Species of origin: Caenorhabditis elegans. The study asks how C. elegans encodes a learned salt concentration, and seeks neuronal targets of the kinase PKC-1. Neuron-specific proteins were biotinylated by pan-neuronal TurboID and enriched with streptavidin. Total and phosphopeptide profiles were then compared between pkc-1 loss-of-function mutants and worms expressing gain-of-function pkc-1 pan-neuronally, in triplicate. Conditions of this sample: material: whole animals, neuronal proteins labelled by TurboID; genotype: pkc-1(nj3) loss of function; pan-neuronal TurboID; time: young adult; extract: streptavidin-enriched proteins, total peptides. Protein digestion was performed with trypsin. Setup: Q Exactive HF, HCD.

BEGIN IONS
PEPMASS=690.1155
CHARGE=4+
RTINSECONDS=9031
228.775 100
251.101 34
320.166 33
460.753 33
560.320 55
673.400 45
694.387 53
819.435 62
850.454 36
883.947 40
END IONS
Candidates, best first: {"AYHIGPPLAAESYLNMDKIINSALR": "high"}
Theoretical neutral mass: 2756.4320 Da | Precursor mass error: +0.3 ppm | Species: Caenorhabditis elegans | Observed mass: 2756.433 Da | Order taken from the database: A1-P6, P7-A9, S12-Y13, L14-I19, N21-R25
Annotation: internal SY = 251.101, b6(2+) = 320.166, b9(2+) = 460.753, y5 = 560.320, y6 = 673.400, y12(2+) = 694.387, y14(2+) = 819.435, y15(2+) = 883.947